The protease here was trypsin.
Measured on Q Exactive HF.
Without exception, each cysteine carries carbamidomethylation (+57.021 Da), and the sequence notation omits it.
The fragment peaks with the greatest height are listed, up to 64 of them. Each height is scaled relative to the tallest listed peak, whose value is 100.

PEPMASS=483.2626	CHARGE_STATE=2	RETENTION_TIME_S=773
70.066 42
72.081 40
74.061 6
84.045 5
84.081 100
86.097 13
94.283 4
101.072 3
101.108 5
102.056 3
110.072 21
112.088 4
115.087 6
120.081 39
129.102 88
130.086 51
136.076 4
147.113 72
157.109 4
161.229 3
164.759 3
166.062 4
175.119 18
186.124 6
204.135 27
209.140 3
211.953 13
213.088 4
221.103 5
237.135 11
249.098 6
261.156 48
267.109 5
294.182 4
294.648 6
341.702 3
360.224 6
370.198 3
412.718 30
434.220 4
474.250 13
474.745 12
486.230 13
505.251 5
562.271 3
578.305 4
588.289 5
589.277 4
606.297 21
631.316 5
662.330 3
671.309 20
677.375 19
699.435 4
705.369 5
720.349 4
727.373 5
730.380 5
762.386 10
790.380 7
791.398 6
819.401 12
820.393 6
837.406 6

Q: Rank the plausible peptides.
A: {"RYNATVGGK": "firm, 99%"}

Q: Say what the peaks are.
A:
imm(V): 72.08
imm(T): 74.06
imm(K-NH3): 84.08
imm(K): 101.11
imm(R-NH3): 112.09
y1-H2O: 129.10
y1-NH3: 130.09
imm(Y): 136.08
y1: 147.11
y2-H2O: 186.12
y2: 204.14
y3: 261.16
b5-H2O^2: 294.65
y4: 360.22
b3: 434.22
precursor-H2O^2: 474.25
precursor-NH3^2: 474.75
b4: 505.25
a5: 578.31
b5-H2O: 588.29
b5-NH3: 589.28
b5: 606.30
a6: 677.38
b6: 705.37
b7: 762.39
y8-H2O: 791.40
b8: 819.40

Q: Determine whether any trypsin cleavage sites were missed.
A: Uncut after R1; total 1.